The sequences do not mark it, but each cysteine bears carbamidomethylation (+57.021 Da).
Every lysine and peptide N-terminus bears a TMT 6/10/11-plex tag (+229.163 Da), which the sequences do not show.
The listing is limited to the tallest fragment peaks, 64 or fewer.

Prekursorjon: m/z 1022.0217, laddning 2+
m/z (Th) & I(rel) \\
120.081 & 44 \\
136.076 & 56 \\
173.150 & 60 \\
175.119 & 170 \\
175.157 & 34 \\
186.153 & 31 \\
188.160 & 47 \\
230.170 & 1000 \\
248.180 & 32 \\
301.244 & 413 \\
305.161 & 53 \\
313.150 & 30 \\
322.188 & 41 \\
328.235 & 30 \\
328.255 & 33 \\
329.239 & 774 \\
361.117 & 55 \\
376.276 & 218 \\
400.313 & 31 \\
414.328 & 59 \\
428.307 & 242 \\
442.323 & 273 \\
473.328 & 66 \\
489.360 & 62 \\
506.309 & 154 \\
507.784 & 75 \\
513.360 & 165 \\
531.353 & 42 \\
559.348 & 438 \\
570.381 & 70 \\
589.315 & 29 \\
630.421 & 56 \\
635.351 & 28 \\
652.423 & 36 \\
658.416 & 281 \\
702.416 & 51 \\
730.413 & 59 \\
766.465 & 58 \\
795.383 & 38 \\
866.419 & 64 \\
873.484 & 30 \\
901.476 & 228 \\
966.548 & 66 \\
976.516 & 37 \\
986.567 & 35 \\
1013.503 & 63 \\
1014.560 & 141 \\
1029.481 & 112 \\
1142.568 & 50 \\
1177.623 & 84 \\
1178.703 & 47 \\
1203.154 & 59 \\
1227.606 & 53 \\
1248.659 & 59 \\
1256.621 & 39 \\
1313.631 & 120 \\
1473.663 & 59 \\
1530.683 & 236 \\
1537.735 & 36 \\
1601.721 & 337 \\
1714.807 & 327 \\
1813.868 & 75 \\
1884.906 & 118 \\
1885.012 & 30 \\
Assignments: 175.119 = y1; 322.188 = y2; 506.309 = y4; 635.351 = y5; 795.383 = y6; 866.419 = y7; 1029.481 = y8; 1142.568 = y9; 1256.621 = y10; 1313.631 = y11; 1473.663 = y12; 1530.683 = y13; 1601.721 = y14; 1714.807 = y15; 329.239 = b1; 442.323 = b2; 513.360 = b3; 570.381 = b4; 730.413 = b5; 901.476 = b7; 1014.560 = b8; 1177.623 = b9; 1248.659 = b10; 1537.735 = b12; 305.161 = y2-NH3; 301.244 = a1; 414.328 = a2; 702.416 = a5; 873.484 = a7; 986.567 = a8; 1013.503 = prec-NH3(2+); 361.117 = internal-ACE; 120.081 = Imm-F; 136.076 = Imm-Y; 230.170 = cleaved tag
Putative peptide: VIAGCGNIYACEALFR - near certain, 99%
Theoretical neutral mass: 2042.0280 Da; Precursor mass error: +0.4 ppm; Bonds covered: 14 of 15; Neutral mass: 2042.029 Da; Stretches of unproven order: A13-L14

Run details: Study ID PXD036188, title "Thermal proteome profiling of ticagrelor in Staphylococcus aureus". Sample: Staphylococcus aureus. The sample: tmt mix: ticagrelor doses and temperatures (2D thermal proteome profiling). Proteins were cut into peptides with trypsin. Data acquired on Q Exactive.